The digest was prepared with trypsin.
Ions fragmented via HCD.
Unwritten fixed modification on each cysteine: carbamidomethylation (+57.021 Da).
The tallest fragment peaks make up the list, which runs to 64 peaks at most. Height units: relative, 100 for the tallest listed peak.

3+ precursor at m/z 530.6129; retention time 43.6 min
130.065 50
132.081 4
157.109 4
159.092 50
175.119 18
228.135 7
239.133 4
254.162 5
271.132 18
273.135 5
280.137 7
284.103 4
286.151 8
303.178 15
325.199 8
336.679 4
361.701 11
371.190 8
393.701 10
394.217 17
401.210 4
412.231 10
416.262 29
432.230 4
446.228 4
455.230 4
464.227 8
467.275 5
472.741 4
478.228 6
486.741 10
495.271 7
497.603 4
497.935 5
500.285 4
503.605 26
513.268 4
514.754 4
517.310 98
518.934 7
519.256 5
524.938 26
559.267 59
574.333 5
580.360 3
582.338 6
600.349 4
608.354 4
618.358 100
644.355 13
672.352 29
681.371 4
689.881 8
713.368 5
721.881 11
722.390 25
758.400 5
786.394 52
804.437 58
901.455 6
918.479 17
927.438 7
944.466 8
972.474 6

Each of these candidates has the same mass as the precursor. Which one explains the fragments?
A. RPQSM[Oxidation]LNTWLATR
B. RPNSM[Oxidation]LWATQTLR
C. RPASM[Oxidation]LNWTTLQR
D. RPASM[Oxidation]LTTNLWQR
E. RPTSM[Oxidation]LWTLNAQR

C (RPASM[Oxidation]LNWTTLQR). b and y ion matches: 4 for A, 7 for B, 18 for C, 10 for D and 3 for E.

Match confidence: 0.99
Fragment ions: 175.119 y1, 303.178 y2, 416.262 y3, 517.310 y4, 618.358 y5, 804.437 y6, 918.479 y7, 446.228 y11^3+, 254.162 b2, 325.199 b3, 412.231 b4, 559.267 b5, 280.137 b5^2+, 672.352 b6, 336.679 b6^2+, 786.394 b7, 393.701 b7^2+, 972.474 b8, 486.741 b8^2+, 157.109 y1-H2O, 286.151 y2-NH3, 500.285 y4-NH3, 600.349 y5-H2O, 901.455 y7-NH3, 394.217 b4-H2O, 495.271 b5-CH4SO, 271.132 b5-H2O^2+, 608.354 b6-CH4SO, 478.228 b8-NH3^2+, 644.355 a6, 758.400 a7, 524.938 prec-NH3^3+, 228.135 int(LN), 159.092 W immonium